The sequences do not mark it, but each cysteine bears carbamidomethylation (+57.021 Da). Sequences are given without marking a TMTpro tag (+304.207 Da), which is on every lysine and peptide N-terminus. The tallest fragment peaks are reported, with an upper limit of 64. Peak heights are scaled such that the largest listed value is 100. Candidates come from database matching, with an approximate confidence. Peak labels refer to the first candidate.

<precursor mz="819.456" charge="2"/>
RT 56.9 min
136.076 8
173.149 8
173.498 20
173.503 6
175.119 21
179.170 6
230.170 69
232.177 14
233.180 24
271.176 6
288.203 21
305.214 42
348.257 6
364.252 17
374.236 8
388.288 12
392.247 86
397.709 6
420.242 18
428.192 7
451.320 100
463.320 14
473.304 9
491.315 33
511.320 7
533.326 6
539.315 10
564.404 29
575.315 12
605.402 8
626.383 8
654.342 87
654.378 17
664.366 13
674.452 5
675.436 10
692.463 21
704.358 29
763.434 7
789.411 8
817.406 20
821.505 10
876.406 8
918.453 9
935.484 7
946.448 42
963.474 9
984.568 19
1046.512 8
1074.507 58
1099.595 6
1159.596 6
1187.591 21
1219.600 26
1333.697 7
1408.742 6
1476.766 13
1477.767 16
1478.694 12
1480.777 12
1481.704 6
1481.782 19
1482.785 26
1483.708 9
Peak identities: 136.076 (imm(Y)) | 305.214 (cleaved tag) | 364.252 (a1) | 392.247 (b1) | 451.320 (y1) | 511.320 (a2) | 539.315 (b2) | 564.404 (y2) | 654.342 (b3) | 674.452 (y3-18) | 675.436 (y3-17) | 692.463 (y3) | 789.411 (a4) | 817.406 (b4) | 821.505 (y4) | 918.453 (a5) | 946.448 (b5) | 984.568 (y5) | 1046.512 (a6) | 1074.507 (b6) | 1099.595 (y6) | 1159.596 (a7) | 1187.591 (b7)
Best hit: SFDYEQIK, firm, 99%
Formula: C63[13C]14H118N12[15N]4O22
Backbone bonds with an ion: 7 of 7
Observed mass: 1636.897 Da
Stretches of unproven order: none
Likely interfering peptide: DLMVGDEASELR (2+, m/z 819.92): 175.119 (y1) | 288.203 (y2) | 533.326 (b2) | 575.315 (y5) | 664.366 (b3) | 704.358 (y6) | 763.434 (b4) | 876.406 (y8) | 935.484 (b6) | 1219.600 (y11)

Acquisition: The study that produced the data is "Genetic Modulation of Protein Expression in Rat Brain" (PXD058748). The material is from Rattus norvegicus. Experimental condition: material: whole brain. Proteins were digested with trypsin. The measurements used Orbitrap Fusion as the mass spectrometer and HCD for fragmentation.